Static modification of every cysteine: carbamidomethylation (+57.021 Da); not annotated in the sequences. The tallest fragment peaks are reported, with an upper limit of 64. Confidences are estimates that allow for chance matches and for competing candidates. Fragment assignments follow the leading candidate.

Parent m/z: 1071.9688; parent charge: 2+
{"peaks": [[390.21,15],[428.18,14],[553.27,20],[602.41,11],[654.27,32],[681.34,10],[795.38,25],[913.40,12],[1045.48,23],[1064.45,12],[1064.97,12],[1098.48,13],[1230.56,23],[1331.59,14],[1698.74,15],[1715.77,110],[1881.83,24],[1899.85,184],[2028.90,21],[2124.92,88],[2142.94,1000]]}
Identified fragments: 390.21 -> y3, 428.18 -> b5, 553.27 -> y4, 654.27 -> b7, 681.34 -> y5, 795.38 -> y6, 913.40 -> b10, 1045.48 -> y8, 1098.48 -> b12, 1230.56 -> y10, 1331.59 -> y11, 1698.74 -> y15-NH3, 1715.77 -> y15, 1881.83 -> y17-H2O, 1899.85 -> y17, 2028.90 -> y18, 2142.94 -> p
Sequence: GGEPSPEGTTGQSYNQYSQR
Match confidence: almost certain
Monoisotopic mass: 2141.9250 Da
Mass error: -0.9 ppm
Cleavages seen: 11 of 19
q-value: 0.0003
Species: Homo sapiens
Cleavage: one end was not made by the enzyme

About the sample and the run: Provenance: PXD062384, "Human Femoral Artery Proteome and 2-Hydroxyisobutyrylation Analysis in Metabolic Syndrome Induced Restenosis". The biological material was derived from Homo sapiens. Enzyme: trypsin. Source instrument: timsTOF Pro. These are deconvoluted peaks, so an ion of higher charge, the precursor included, can appear at its 1+ m/z.